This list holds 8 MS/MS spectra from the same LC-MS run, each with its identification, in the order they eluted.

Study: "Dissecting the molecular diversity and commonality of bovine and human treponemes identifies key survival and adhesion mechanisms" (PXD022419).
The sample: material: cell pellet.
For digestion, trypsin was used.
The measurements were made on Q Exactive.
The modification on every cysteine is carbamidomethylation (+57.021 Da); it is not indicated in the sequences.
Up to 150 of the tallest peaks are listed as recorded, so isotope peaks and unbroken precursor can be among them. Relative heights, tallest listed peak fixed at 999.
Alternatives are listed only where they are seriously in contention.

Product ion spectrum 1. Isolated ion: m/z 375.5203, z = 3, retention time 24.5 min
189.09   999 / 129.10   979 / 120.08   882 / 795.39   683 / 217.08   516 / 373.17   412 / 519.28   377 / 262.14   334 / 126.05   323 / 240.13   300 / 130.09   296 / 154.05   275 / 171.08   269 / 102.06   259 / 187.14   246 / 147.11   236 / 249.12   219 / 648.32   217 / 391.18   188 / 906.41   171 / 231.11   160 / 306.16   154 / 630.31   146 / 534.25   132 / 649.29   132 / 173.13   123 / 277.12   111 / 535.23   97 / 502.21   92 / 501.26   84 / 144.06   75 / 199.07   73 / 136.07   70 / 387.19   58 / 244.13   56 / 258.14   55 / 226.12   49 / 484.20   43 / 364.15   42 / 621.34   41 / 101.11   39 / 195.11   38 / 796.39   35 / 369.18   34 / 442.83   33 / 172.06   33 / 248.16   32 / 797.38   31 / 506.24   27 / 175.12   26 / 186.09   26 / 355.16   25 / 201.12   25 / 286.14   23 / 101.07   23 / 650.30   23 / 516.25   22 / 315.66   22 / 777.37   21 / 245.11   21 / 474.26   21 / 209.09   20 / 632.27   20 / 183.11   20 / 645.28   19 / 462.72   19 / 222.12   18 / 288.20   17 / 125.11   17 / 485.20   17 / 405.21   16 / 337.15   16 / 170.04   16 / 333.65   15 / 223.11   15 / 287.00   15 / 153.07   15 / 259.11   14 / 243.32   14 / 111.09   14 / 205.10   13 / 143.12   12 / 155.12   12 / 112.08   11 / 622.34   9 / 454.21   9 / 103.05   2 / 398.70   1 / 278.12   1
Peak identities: 147.11 is y1, 262.14 is y2, 391.18 is y3, 519.28 is y4, 648.32 is y5, 795.39 is y6, 462.72 is y7^2, 506.24 is y8^2, 201.12 is b2, 129.10 is y1-H2O, 130.09 is y1-NH3, 244.13 is y2-H2O, 245.11 is y2-NH3, 373.17 is y3-H2O, 501.26 is y4-H2O, 630.31 is y5-H2O, 315.66 is y5-H2O^2, 777.37 is y6-H2O, 906.41 is y7-H2O, 183.11 is b2-H2O, 173.13 is a2, 189.09 is internal SE-CO, 199.07 is internal SE-H2O, 217.08 is internal SE, 240.13 is internal EK-H2O, 249.12 is internal EF-CO, 258.14 is internal EK, 259.11 is internal EF-H2O, 277.12 is internal EF, 364.15 is internal SEF, 369.18 is internal EKE-H2O, 387.19 is internal EKE, 405.21 is internal FEK, 502.21 is internal EKED, 534.25 is internal EFEK, 101.11 is imm(K), 102.06 is imm(E), 120.08 is imm(F), 278.12 is internal EF 13C, 796.39 is y6 13C
Proposed peptides:
1. LSEFEKEDK [0.99]
Precursor error: -0.6 ppm; Cleavages seen: 8 of 8

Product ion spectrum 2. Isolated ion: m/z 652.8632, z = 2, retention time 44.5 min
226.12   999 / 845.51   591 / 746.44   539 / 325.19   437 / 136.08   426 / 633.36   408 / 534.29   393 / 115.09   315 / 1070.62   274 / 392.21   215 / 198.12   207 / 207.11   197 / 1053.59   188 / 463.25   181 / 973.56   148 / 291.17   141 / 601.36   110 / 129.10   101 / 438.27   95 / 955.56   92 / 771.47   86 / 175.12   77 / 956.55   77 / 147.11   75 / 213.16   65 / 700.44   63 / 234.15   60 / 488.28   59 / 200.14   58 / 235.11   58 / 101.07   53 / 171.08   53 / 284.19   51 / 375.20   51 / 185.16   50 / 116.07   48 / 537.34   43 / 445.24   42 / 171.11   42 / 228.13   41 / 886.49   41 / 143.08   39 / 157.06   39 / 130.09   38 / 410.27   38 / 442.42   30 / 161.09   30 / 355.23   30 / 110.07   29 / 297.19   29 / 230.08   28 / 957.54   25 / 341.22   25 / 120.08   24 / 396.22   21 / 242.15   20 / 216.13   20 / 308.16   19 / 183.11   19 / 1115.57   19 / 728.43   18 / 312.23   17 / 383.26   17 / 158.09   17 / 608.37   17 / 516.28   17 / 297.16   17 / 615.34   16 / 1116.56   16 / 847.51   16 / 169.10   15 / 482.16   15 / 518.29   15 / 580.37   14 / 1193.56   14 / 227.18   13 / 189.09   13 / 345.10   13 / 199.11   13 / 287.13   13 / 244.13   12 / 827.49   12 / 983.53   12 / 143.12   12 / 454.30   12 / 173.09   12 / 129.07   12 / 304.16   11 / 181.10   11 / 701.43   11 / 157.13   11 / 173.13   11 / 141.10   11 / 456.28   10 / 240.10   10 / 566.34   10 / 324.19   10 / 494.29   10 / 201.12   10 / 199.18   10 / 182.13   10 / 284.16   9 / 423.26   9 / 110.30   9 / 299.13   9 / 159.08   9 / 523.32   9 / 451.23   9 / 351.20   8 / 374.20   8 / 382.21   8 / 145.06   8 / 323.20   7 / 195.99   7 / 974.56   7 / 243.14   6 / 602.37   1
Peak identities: 147.11 is y1, 234.15 is y2, 291.17 is y3, 392.21 is y4, 463.25 is y5, 534.29 is y6, 633.36 is y7, 746.44 is y8, 845.51 is y9, 423.26 is y9^2, 973.56 is y10, 1070.62 is y11, 235.11 is b2, 129.10 is y1-H2O, 130.09 is y1-NH3, 216.13 is y2-H2O, 374.20 is y4-H2O, 445.24 is y5-H2O, 516.28 is y6-H2O, 615.34 is y7-H2O, 728.43 is y8-H2O, 827.49 is y9-H2O, 955.56 is y10-H2O, 956.55 is y10-NH3, 207.11 is a2, 304.16 is a3, 115.09 is internal AA-CO, 141.10 is internal AP-CO, 143.08 is internal AA, 143.12 is internal VA-CO, 145.06 is internal GS, 159.08 is internal TG, 169.10 is internal AP, 171.11 is internal VA, 173.09 is internal AT, 185.16 is internal VI-CO, 198.12 is internal PQ-CO, 200.14 is internal QV-CO, 213.16 is internal VI, 226.12 is internal PQ, 228.13 is internal QV, 242.15 is internal VAA, 244.13 is internal AAT, 284.19 is internal IVA, 297.16 is internal APQ, 312.23 is internal VIV, 325.19 is internal PQV, 341.22 is internal QVI, 355.23 is internal IVAA, 383.26 is internal VIVA, 396.22 is internal APQV, 438.27 is internal PQVI, 537.34 is internal PQVIV, 101.07 is imm(Q), 136.08 is imm(Y), 974.56 is y10 13C
Proposed peptides:
1. YAPQVIVAATGSK [0.99]
Precursor error: -1.3 ppm; Cleavages seen: 11 of 12

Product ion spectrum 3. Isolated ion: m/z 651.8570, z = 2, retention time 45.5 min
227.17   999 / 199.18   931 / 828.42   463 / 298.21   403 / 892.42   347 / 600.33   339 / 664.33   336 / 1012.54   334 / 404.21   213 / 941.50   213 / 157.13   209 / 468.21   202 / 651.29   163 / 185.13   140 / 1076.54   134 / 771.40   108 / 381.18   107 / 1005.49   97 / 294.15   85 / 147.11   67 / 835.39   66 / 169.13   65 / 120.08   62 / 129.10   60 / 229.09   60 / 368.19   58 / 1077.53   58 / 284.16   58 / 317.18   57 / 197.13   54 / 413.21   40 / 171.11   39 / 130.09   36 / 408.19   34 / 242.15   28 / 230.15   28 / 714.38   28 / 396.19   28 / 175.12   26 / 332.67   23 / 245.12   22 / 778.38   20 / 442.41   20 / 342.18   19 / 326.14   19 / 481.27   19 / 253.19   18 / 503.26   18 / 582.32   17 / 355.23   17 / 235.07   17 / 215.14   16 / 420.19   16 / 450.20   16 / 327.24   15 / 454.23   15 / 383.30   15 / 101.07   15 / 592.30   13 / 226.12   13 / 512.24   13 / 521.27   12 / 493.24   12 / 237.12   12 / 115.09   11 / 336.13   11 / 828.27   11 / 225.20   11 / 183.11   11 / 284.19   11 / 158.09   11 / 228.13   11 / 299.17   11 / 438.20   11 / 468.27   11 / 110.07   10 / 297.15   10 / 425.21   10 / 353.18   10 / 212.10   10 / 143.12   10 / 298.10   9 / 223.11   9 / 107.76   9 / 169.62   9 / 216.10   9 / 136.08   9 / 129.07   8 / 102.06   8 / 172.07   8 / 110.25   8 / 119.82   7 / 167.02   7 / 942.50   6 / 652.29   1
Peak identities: 147.11 is y1, 294.15 is y2, 381.18 is y3, 468.21 is y4, 664.33 is y6, 332.67 is y6^2, 778.38 is y7, 835.39 is y8, 892.42 is y9, 1005.49 is y10, 503.26 is y10^2, 1076.54 is y11, 227.17 is b2, 298.21 is b3, 129.10 is y1-H2O, 130.09 is y1-NH3, 230.15 is y2-CH4SO, 317.18 is y3-CH4SO, 404.21 is y4-CH4SO, 450.20 is y4-H2O, 600.33 is y6-CH4SO, 714.38 is y7-CH4SO, 771.40 is y8-CH4SO, 828.42 is y9-CH4SO, 438.20 is y9-NH3^2, 941.50 is y10-CH4SO, 1012.54 is y11-CH4SO, 199.18 is a2, 143.12 is internal LG-CO, 157.13 is internal LA-CO, 169.13 is internal PV-CO, 171.11 is internal LG, 172.07 is internal GN, 185.13 is internal LA, 197.13 is internal PV, 212.10 is internal NP, 228.13 is internal LGG, 229.09 is internal GGN, 235.07 is internal SM(+15.99), 242.15 is internal ALG, 284.16 is internal PVS, 299.17 is internal ALGG, 326.14 is internal GGNP, 342.18 is internal LGGN, 355.23 is internal LALG, 368.19 is internal GNPV, 942.50 is y10-CH4SO 13C
Proposed peptides:
1. ILALGGNPVSSM(+15.99)K [0.99]
Precursor error: -1.4 ppm; Cleavages seen: 10 of 12

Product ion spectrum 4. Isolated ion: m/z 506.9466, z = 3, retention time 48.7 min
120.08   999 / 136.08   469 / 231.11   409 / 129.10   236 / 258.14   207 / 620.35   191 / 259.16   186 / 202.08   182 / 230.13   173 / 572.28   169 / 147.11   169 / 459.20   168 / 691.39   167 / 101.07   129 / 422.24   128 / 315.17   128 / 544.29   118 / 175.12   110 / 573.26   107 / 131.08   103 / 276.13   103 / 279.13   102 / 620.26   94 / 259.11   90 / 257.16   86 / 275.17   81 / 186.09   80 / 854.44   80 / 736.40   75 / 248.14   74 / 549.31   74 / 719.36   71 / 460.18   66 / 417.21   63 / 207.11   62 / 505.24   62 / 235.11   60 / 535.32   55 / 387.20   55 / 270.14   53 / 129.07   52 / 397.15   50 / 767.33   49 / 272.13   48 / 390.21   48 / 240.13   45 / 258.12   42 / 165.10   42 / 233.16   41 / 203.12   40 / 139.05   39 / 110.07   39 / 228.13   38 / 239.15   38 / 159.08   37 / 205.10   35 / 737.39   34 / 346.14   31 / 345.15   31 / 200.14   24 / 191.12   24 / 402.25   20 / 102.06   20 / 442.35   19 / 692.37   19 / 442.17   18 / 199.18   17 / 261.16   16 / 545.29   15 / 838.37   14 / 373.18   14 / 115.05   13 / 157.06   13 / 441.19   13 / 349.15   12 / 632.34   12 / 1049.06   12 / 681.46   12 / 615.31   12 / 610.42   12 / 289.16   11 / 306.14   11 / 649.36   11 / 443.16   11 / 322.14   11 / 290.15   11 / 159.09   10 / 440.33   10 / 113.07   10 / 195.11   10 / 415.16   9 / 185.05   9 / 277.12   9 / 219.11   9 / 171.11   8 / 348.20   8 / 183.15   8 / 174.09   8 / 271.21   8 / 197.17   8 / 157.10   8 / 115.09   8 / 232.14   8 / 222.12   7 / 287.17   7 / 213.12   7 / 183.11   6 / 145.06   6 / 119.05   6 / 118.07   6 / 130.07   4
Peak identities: 175.12 is y1, 390.21 is y3, 505.24 is y4, 620.26 is y5, 767.33 is y6, 838.37 is y7, 440.33 is b4, 610.42 is b6, 681.46 is b7, 120.08 is imm(F)
Proposed peptides:
1. KVVLIGAAFDDNTR [0.98]
Precursor error: -1.5 ppm; Cleavages seen: 8 of 13

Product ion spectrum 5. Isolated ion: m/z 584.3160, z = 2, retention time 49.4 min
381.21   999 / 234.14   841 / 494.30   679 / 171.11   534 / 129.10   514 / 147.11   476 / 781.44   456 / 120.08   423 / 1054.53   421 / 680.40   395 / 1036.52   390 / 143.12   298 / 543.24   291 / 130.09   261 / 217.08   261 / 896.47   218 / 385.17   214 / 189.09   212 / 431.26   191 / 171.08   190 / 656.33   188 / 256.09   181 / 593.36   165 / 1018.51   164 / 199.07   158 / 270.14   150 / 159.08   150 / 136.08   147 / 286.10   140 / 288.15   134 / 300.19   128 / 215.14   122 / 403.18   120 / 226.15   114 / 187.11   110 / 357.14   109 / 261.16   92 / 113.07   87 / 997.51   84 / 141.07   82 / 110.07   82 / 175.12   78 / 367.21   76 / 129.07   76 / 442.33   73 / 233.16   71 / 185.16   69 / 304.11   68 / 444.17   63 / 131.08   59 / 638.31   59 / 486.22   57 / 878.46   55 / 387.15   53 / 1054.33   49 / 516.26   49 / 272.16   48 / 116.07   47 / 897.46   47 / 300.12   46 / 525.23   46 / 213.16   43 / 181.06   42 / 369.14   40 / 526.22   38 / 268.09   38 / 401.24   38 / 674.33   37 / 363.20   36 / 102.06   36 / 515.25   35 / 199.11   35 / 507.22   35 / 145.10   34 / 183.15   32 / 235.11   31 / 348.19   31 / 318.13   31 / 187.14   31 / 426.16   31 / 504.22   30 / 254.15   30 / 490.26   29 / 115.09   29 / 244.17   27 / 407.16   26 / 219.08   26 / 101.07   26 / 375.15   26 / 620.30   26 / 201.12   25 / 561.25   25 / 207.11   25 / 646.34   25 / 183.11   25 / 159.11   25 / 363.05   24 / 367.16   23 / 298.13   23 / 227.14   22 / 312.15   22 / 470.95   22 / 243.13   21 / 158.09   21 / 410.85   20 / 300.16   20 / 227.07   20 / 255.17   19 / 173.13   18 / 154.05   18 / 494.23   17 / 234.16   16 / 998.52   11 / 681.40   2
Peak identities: 147.11 is y1, 234.14 is y2, 381.21 is y3, 494.30 is y4, 593.36 is y5, 680.40 is y6, 781.44 is y7, 896.47 is y8, 997.51 is y9, 1054.53 is y10, 171.11 is b2, 272.16 is b3, 674.33 is b7, 129.10 is y1-H2O, 130.09 is y1-NH3, 363.20 is y3-H2O, 878.46 is y8-H2O, 490.26 is y9-H2O^2, 1036.52 is y10-H2O, 254.15 is b3-H2O, 656.33 is b7-H2O, 143.12 is a2, 244.17 is a3, 646.34 is a7, 131.08 is internal GT-CO, 141.07 is internal GT-H2O, 159.08 is internal GT, 159.11 is internal SV-CO, 171.08 is internal TS-H2O, 185.16 is internal VI-CO, 187.11 is internal SV, 189.09 is internal TS, 199.07 is internal TD-H2O, 207.11 is internal FS-CO, 213.16 is internal VI, 217.08 is internal TD, 233.16 is internal IF-CO, 235.11 is internal FS, 261.16 is internal IF, 270.14 is internal TSV-H2O, 286.10 is internal DTS-H2O, 288.15 is internal TSV, 300.12 is internal TDT-H2O, 300.19 is internal SVI, 304.11 is internal DTS, 318.13 is internal TDT, 348.19 is internal IFS, 375.15 is internal GTDT, 401.24 is internal TSVI, 403.18 is internal DTSV, 120.08 is imm(F), 234.16 is internal IF-CO 13C, 681.40 is y6 13C, 998.52 is y9 13C
Proposed peptides:
1. LGTDTSVIFSK [0.99]
Precursor error: -0.7 ppm; Cleavages seen: 10 of 10

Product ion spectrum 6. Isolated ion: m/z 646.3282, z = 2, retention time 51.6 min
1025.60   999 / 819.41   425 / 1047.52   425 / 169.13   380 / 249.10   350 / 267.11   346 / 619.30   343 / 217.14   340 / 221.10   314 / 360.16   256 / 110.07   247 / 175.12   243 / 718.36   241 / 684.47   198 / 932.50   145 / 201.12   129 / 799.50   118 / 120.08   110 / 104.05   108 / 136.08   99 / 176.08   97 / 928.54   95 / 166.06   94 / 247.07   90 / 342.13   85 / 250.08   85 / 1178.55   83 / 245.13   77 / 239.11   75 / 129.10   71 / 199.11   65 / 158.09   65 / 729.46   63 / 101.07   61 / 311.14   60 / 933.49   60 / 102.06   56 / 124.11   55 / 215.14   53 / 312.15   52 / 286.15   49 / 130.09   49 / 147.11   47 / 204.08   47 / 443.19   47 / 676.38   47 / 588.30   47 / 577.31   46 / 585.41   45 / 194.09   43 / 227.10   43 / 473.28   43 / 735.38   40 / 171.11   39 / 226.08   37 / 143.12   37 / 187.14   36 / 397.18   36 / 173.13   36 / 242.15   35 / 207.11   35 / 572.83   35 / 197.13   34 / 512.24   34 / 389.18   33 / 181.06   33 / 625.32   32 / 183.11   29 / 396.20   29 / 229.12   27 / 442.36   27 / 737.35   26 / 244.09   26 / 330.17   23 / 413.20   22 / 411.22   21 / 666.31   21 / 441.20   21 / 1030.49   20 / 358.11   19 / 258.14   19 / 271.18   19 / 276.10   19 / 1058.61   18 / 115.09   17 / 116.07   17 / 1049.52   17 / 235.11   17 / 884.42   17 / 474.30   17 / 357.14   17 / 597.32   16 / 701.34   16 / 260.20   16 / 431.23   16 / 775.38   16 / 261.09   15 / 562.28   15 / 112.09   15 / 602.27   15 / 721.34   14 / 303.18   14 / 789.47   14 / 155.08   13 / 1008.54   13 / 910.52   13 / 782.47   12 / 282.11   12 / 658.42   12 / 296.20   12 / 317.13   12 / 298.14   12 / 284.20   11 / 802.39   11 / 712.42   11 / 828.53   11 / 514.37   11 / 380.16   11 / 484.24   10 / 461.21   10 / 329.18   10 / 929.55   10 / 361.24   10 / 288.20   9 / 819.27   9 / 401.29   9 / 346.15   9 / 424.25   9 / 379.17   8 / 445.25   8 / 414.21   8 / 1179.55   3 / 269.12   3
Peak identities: 175.12 is y1, 303.18 is y2, 431.23 is y3, 562.28 is y4, 619.30 is y5, 718.36 is y6, 819.41 is y7, 932.50 is y8, 1047.52 is y9, 245.13 is b2, 360.16 is b3, 158.09 is y1-NH3, 286.15 is y2-NH3, 602.27 is y5-NH3, 701.34 is y6-NH3, 802.39 is y7-NH3, 1030.49 is y9-NH3, 217.14 is a2, 258.14 is internal TVG, 312.15 is internal DIT-H2O, 317.13 is internal GMQ, 330.17 is internal DIT, 389.18 is internal TVGM, 461.21 is internal MDIT, 101.07 is imm(Q), 104.05 is imm(M), 112.09 is imm(R-NH3)
Proposed peptides:
1. IMDITVGMQQR [0.99]
Precursor error: -0.4 ppm; Cleavages seen: 9 of 10

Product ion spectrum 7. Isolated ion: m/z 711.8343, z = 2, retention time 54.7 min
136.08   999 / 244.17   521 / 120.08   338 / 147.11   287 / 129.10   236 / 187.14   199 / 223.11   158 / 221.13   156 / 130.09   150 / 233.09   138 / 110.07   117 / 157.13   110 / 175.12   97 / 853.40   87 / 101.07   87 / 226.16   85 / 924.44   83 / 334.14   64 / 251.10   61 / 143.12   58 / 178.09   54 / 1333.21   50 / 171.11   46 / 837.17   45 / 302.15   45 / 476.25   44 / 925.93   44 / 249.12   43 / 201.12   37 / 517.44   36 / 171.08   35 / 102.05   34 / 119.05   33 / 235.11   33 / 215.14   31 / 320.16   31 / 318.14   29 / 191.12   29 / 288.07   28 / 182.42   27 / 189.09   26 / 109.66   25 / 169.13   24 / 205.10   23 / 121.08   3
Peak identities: 147.11 is y1, 244.17 is y2, 476.25 is y4, 853.40 is y7, 924.44 is y8, 251.10 is b2, 129.10 is y1-H2O, 130.09 is y1-NH3, 226.16 is y2-H2O, 233.09 is b2-H2O, 334.14 is b3-H2O, 223.11 is a2, 171.08 is internal ST-H2O, 189.09 is internal ST, 221.13 is internal TF-CO, 235.11 is internal AY, 249.12 is internal TF, 302.15 is internal TFA-H2O, 320.16 is internal TFA, 120.08 is imm(F), 136.08 is imm(Y), 121.08 is imm(F) 13C
Proposed peptides:
1. YSTFAYVDTMPK [0.99]
Precursor error: +0.2 ppm; Cleavages seen: 6 of 11

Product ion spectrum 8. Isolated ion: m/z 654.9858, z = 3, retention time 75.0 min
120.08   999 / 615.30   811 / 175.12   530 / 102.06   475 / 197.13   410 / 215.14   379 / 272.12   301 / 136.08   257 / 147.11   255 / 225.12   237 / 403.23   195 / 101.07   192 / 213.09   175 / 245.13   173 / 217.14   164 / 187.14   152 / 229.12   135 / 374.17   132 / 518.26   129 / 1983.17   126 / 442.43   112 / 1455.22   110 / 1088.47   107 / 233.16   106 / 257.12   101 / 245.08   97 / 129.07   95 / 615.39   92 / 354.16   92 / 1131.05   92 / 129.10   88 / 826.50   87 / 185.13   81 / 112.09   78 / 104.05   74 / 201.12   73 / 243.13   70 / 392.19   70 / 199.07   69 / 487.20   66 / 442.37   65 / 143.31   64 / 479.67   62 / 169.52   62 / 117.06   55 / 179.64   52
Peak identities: 175.12 is y1, 403.23 is y3, 615.30 is y5, 1088.47 is y9, 272.12 is b3, 518.26 is b5, 129.10 is a2, 392.19 is internal FLM, 101.07 is imm(Q), 102.06 is imm(E), 104.05 is imm(M), 120.08 is imm(F)
Proposed peptides:
1. VGDVFLMLDETQPDLDR [0.90]
Precursor error: -2.5 ppm; Cleavages seen: 6 of 16